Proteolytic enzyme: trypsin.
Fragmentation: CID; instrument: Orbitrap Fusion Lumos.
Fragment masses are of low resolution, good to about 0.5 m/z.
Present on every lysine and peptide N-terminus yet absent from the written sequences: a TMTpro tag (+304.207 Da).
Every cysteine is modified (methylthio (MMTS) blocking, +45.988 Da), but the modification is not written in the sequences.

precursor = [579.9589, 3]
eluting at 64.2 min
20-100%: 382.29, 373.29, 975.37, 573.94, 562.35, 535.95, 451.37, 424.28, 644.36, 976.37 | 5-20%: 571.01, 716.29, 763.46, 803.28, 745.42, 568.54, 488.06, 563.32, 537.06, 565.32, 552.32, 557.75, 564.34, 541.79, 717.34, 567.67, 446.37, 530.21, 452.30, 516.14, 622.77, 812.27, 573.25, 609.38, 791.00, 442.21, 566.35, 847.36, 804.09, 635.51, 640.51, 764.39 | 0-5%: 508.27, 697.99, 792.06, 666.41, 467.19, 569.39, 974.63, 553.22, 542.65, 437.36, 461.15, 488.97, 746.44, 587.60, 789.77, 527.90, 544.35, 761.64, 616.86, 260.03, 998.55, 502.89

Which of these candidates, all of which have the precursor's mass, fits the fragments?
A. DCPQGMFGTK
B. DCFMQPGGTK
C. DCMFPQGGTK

The peptide is DCFMQPGGTK (B).

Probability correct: 0.99
Annotation:
- 373.29: y5-H2O++
- 382.29: y5++
- 424.28: b4++
- 446.37: y6++
- 451.37: y1
- 452.30: y1 M+1
- 488.06: b5++
- 552.32: y2
- 553.22: y2 M+1
- 565.32: b7++
- 573.94: precursor-H2O+++
- 609.38: y3
- 644.36: b9++
- 666.41: y4
- 716.29: b3
- 717.34: b3 M+1
- 745.42: y5-H2O
- 763.46: y5
- 764.39: y5 M+1
- 847.36: b4
- 975.37: b5
- 976.37: b5 M+1